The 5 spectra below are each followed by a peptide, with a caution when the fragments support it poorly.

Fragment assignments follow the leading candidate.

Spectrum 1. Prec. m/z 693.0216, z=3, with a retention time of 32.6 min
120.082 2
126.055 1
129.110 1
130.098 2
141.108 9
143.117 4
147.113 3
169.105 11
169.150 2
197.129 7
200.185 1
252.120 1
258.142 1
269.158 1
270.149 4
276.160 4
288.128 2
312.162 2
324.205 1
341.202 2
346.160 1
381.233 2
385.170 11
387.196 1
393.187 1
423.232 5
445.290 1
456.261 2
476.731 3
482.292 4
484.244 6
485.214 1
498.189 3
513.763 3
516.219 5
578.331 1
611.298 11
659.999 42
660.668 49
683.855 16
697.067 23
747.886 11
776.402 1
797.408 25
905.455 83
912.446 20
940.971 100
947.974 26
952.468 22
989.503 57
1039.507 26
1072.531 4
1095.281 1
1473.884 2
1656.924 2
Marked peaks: {"147.11": "y1", "276.16": "y2", "423.23": "y3", "611.30": "y5", "952.47": "y8", "476.73": "y8++", "1039.51": "y9", "747.89": "y13++", "905.46": "y16++", "940.97": "y17++", "989.50": "y18++", "197.13": "b2", "484.24": "b5", "797.41": "b8", "258.14": "y2-H2O", "120.08": "Imm-F"}
Matches:
1) VPATDVE[Methyl]ALKSPLMGMFEK (confidence 85%)
Theoretical neutral mass: 2076.0635 Da; Error: -9.9 ppm; Order not fixed by the main ion series: T4-D5, E7-A8, L9-K10, P12-M14, G15-M16

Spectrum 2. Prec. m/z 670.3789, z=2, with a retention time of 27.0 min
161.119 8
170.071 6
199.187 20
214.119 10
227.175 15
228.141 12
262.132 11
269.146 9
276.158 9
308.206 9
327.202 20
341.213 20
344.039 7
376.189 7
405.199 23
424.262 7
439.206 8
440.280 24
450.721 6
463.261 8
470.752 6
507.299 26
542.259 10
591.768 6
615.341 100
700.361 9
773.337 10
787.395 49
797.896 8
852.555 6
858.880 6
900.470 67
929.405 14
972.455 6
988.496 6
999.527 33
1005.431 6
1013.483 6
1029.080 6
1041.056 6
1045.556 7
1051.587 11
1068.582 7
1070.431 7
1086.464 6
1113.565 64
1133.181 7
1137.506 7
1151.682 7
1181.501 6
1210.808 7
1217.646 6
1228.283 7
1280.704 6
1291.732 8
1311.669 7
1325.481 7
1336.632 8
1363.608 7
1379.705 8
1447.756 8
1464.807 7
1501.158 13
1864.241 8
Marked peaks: no assignments
Matches: no reliable match

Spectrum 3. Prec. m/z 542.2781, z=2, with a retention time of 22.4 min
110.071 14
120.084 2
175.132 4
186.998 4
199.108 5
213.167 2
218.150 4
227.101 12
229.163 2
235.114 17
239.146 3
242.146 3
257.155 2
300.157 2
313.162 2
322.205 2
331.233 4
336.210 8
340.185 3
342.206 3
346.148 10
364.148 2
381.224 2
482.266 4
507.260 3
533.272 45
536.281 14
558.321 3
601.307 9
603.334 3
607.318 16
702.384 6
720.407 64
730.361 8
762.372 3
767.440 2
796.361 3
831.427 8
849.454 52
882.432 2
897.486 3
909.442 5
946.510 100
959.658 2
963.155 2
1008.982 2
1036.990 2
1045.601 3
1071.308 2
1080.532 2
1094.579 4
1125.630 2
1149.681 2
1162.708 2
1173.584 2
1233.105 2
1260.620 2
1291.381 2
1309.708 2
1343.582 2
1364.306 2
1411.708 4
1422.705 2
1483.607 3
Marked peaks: {"536.28": "y4", "607.32": "y5", "720.41": "y6", "849.45": "y7", "946.51": "y8", "235.11": "b2", "762.37": "b7", "909.44": "b8", "702.38": "y6-H2O", "831.43": "y7-H2O", "346.15": "b3-H2O", "601.31": "b6-H2O", "533.27": "p-H2O++", "199.11": "int PE-CO", "227.10": "int PE", "340.19": "int PEL", "110.07": "Imm-H", "120.08": "Imm-F"}
Matches:
1) HPELAAE[Methyl]FR (confidence 90%)
Theoretical neutral mass: 1082.5509 Da; Error: -8.5 ppm; Order not fixed by the main ion series: A6-E7

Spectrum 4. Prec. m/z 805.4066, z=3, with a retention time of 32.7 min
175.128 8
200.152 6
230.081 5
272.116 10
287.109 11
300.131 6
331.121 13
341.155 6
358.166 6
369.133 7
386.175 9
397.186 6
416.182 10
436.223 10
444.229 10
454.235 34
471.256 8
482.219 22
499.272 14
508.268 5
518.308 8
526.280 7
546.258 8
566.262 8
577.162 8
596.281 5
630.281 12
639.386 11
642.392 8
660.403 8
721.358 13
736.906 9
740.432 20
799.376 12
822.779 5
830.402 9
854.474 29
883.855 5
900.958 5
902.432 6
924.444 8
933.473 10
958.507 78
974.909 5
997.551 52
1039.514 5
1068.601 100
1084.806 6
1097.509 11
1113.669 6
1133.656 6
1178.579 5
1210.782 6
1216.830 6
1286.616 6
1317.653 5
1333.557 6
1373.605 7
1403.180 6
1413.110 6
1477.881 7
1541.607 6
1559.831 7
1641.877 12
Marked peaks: {"639.39": "y5", "740.43": "y6", "854.47": "y7", "997.55": "y8", "499.27": "y8++", "1068.60": "y9", "736.91": "y13++", "958.51": "y18++", "386.18": "b4", "526.28": "y9-NH3++", "482.22": "b5-NH3", "924.44": "b10-H2O", "230.08": "int DN"}
Matches:
1) VGDNITGGDIFGTVAE[Methyl]NTLITHR (confidence 35%)

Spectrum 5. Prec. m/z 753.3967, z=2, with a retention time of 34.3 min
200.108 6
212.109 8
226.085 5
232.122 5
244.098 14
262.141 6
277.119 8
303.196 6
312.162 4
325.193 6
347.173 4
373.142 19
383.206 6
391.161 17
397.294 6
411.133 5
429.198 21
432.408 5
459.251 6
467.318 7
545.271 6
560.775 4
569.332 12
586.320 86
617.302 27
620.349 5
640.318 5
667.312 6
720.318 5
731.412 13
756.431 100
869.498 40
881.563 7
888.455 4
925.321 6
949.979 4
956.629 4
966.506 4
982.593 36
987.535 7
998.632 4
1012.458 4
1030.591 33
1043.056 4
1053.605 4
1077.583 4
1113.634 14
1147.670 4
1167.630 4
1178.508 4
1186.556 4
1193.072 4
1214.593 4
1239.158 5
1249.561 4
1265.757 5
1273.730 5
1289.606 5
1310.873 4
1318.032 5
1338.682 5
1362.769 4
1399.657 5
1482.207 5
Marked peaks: {"262.14": "y2", "586.32": "y5", "756.43": "y7", "982.59": "y9", "1113.63": "y10", "391.16": "b3", "226.09": "b2-H2O"}
Matches:
1) ENFMLIGLPNLDK as its M+2 isotope (confidence 99%)
Theoretical neutral mass: 1502.7803 Da; Order not fixed by the main ion series: E1-F3, G7-L8, P9-L11, D12-K13

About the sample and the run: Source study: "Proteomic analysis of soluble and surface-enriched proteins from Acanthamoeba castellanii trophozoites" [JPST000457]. Trophozoite soluble and surface-enriched protein fractions separated by SDS-PAGE; excised bands in-gel digested; peptides analysed by nanoESI LC-MS/MS. Cleavage enzyme: trypsin.